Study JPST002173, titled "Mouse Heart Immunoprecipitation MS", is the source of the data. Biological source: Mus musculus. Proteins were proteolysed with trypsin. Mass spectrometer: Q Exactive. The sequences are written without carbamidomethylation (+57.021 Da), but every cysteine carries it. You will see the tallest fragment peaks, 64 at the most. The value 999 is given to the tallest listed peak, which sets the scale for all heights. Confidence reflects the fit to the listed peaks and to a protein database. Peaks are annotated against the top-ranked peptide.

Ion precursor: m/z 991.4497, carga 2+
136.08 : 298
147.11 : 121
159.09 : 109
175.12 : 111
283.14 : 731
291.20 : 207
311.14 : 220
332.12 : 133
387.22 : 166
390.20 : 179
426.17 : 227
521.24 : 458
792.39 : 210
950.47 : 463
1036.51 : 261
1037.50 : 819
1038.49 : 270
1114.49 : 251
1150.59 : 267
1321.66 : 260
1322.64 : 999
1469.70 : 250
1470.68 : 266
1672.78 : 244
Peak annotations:
  136.08 immonium Y
  147.11 y1
  283.14 a2
  311.14 b2
  426.17 b3
  1036.51 y11
  1037.50 y11 iso1
  1038.49 y11 iso2
Best match: YFDSFGDLSSASAIMGNAK with an M+1 precursor [85%]
Modifications: none
Formula: C87H129N21O30S
Cleavages seen: 4 of 18
Precursor neutral mass: 1980.885 Da (M+1 peak)
Residues the ladder does not order: Y1-F2, S4-L8, S9-A18